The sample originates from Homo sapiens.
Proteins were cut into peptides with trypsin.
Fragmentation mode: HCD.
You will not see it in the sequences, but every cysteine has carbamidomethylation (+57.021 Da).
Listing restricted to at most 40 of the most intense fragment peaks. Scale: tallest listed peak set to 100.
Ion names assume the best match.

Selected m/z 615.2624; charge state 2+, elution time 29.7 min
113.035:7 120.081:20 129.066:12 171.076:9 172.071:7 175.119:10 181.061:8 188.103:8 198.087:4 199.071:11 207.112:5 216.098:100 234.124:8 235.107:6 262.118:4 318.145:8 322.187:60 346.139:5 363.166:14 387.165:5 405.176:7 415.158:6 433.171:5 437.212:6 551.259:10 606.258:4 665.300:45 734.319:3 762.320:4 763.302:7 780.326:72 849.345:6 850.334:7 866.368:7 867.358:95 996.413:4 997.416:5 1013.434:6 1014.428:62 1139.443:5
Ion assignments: 216.098 is b2, 867.358 is y7, 780.326 is y6, 1014.428 is y8, 322.187 is y2, 665.300 is y5, 120.081 is F immonium, 363.166 is b3, 199.071 is b2-17, 551.259 is y4, 175.119 is y1, 188.103 is a2, 234.124 is internal NF-28, 763.302 is y6-17, 850.334 is y7-17, 849.345 is y7-18, 437.212 is y3, 235.107 is internal FS, 346.139 is b3-17, 433.171 is b4-17, 997.416 is y8-18 M+1, 207.112 is internal FS-28, 198.087 is b2-18, 762.320 is y6-18, 996.413 is y8-18, 606.258 is precursor-18^2, 262.118 is internal NF
Shortlist:
  TNFSN(deam)NNDFR | 95%
Formula: C51H72N16O20
Theoretical neutral mass: 1228.5109 Da
Precursor mass error: -0.5 ppm
Protein match: F-box/LRR-repeat protein 5 (FBXL5, Q9UKA1)
Location: 32-41
Organism: Homo sapiens
Residues whose order the peaks leave open: T1-N2